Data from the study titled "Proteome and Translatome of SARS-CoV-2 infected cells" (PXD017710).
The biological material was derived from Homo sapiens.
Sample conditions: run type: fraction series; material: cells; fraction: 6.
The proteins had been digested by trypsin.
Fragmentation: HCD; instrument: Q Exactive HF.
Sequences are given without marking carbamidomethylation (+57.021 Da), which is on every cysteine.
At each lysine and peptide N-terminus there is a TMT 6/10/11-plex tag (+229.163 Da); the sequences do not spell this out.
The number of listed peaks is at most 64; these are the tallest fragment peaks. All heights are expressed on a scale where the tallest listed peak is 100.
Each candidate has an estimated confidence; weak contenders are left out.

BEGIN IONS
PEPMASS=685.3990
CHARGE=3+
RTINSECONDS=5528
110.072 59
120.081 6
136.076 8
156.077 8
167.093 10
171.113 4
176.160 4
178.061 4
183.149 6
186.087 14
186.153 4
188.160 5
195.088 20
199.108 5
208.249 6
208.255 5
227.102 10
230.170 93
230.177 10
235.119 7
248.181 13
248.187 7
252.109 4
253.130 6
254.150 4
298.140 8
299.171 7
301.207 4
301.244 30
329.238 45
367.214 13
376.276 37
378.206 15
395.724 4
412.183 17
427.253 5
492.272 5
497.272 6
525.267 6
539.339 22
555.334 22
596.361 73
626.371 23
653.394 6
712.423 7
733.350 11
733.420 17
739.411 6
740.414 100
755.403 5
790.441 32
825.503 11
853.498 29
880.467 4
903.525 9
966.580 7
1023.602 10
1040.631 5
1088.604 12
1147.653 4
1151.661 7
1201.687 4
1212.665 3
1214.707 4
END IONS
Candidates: {"VPEANILGQIGHGYK": "99%"}
Calculated monoisotopic mass: 2053.1726 Da | Matched intensity: 81% | Bond coverage: 13 of 14 | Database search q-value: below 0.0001 | Organism: Homo sapiens | Neutral mass: 2053.175 Da | Residues the ladder does not order: P2-E3
Identified fragments:
- 740.41: b5
- 230.17: cleaved tag
- 596.36: y3
- 110.07: H immonium
- 329.24: b1
- 376.28: y1
- 790.44: y5
- 301.24: a1
- 853.50: b6
- 626.37: b4
- 539.34: y2
- 555.33: b3
- 195.09: internal GH
- 733.42: y4
- 412.18: internal PEAN
- 186.09: internal AN
- 367.21: y4 2+
- 1088.60: y8
- 825.50: a6
- 227.10: internal PE
- 1023.60: b8
- 167.09: internal GH-CO
- 903.53: y6
- 136.08: Y immonium
- 298.14: internal PEA
- 712.42: a5
- 1151.66: b9
- 966.58: b7
- 299.17: internal ANI
- 525.27: internal PEANI
- 199.11: internal PE-CO
- 171.11: internal LG
- 252.11: internal GHG
- 1201.69: y9
- 395.72: y5 2+